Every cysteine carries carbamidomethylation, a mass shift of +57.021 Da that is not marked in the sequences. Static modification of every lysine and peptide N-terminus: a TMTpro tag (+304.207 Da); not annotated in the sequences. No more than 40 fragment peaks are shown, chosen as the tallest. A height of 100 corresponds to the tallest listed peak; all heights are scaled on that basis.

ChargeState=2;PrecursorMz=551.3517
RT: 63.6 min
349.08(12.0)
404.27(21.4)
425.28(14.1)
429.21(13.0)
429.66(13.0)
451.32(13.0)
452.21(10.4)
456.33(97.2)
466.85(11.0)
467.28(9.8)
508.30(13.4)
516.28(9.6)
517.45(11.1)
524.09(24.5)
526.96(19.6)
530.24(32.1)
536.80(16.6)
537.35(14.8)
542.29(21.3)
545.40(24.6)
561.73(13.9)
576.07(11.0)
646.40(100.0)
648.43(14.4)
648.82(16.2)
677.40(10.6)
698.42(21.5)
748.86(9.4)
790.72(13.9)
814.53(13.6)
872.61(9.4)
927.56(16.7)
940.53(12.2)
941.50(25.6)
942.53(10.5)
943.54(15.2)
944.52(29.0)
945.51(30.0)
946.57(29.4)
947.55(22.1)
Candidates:
- VLEPALR (high, 95%)
Elemental formula: C44[13C]7H89N11[15N]2O13
Calculated mass: 1100.6878 Da
Share of listed intensity explained: 37%
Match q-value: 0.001
Order not shown by the fragments: P4-A5
Marked peaks: b1 404.27, y4 456.33, b2 517.45, prec-H2O++ 542.29, b3 646.40, y6 698.42, b5 814.53, b6 927.56

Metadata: organism=Streptomyces formicae. Experimental condition: material: whole-cell biomass; medium: SFM agar; time: 5 days growth. Digest: trypsin. Run on Orbitrap Eclipse, fragmented with CID. Low-resolution MS/MS; allow 0.5 m/z on fragment masses.